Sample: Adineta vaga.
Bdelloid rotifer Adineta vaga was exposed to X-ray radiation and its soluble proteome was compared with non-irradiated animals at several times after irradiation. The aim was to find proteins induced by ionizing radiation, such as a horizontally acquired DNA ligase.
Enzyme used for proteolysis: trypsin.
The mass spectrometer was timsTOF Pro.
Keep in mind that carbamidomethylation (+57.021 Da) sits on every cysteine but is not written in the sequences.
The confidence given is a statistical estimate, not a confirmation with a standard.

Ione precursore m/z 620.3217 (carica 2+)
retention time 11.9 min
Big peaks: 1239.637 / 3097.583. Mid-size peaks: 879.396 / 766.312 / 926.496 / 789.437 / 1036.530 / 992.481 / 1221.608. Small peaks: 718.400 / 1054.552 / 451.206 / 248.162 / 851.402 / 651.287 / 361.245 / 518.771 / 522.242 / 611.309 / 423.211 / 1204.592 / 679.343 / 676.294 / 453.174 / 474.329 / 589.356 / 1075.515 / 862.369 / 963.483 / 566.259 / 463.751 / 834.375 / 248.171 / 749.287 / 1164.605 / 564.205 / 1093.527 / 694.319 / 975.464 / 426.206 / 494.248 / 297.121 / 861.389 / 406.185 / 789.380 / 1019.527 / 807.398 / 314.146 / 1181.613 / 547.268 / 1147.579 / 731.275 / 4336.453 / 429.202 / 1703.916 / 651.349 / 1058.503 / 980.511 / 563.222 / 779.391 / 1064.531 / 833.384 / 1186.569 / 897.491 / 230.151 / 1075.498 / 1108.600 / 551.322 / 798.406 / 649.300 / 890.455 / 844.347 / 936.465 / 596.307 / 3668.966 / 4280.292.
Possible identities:
1) GQQHAEDIITK: 0.99
PTMs: none
Molecular formula: C52H86N16O19
Theoretical neutral mass: 1238.6255 Da
Precursor error: +2.7 ppm
Share of listed intensity explained: 67%
Bond coverage: 9 of 10
Fragment assignments:
y2-H2O: 230.151
y2: 248.162
b3-NH3: 297.121
b3: 314.146
y3: 361.245
a4: 423.211
internal AEDI: 429.202
b4: 451.206
internal HAED: 453.174
y8^2: 463.751
y4: 474.329
a5: 494.248
y9-H2O^2: 518.771
b5: 522.242
b10^2: 547.268
y5: 589.356
b6: 651.287
y6: 718.400
b7-NH3: 749.287
b7: 766.312
y7: 789.437
a8: 851.402
b8-H2O: 861.389
b8-NH3: 862.369
b8: 879.396
y8: 926.496
b9-NH3: 975.464
b9: 992.481
y9: 1054.552
b10-H2O: 1075.515
b10: 1093.527
y10-H2O: 1164.605
precursor: 1239.637